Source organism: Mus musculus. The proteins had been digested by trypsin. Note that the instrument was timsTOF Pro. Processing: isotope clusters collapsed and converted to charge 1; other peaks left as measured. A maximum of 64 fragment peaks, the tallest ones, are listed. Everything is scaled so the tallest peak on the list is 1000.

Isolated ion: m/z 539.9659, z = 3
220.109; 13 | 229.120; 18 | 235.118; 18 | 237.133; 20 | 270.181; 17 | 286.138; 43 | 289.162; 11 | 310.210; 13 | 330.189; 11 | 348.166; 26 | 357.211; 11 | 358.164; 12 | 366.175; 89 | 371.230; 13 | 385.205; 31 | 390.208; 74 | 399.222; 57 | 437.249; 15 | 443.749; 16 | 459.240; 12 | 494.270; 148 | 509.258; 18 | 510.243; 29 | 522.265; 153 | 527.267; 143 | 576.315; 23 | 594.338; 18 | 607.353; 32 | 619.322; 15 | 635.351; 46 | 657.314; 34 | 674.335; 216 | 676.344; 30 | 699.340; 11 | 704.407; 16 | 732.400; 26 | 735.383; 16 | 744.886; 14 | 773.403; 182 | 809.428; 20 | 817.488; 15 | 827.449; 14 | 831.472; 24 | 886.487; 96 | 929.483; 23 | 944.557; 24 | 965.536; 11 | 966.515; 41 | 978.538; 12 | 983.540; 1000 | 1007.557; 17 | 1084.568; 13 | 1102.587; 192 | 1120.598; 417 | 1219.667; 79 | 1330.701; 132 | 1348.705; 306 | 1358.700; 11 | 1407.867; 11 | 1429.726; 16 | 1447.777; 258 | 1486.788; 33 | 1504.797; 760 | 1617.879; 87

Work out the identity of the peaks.
y_2+ at 289.16 | y_3+ at 390.21 | y_4+ at 527.27 | y_5+ at 674.34 | y_6+ at 773.40 | y_7+ at 886.49 | y_7++ at 443.75 | y_8+ at 983.54 | y_9+ at 1120.60 | y_10+ at 1219.67 | y_11+ at 1348.71 | y_12+ at 1447.78 | y_13+ at 1504.80 | b_3+ at 270.18 | b_4+ at 399.22 | b_6+ at 635.35 | b_7+ at 732.40 | b_9+ at 944.56 | y_4-H2O+ at 509.26 | y_4-NH3+ at 510.24 | y_5-NH3+ at 657.31 | y_8-H2O+ at 965.54 | y_8-NH3+ at 966.52 | y_9-H2O+ at 1102.59 | y_11-H2O+ at 1330.70 | y_13-H2O+ at 1486.79 | a_4+ at 371.23 | a_6+ at 607.35 | a_7+ at 704.41 | parent+ at 1617.88 | internal HP at 235.12 | internal VH at 237.13 | internal GVE at 286.14 | internal PLV at 310.21 | internal EVH-H2O at 348.17 | internal EVH at 366.18 | internal GVEV at 385.21 | internal PLVFH at 594.34

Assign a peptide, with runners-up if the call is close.
1) LGVEVHPLVFHTNR (0.99)

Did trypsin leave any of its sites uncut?
Missed cleavages: none.

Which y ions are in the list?
y2, y3, y4, y5, y6, y7, y8, y9, y10, y11, y12 and y13.

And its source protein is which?
GTP-binding nuclear protein Ran (Ran, P62827), residues 43 to 56.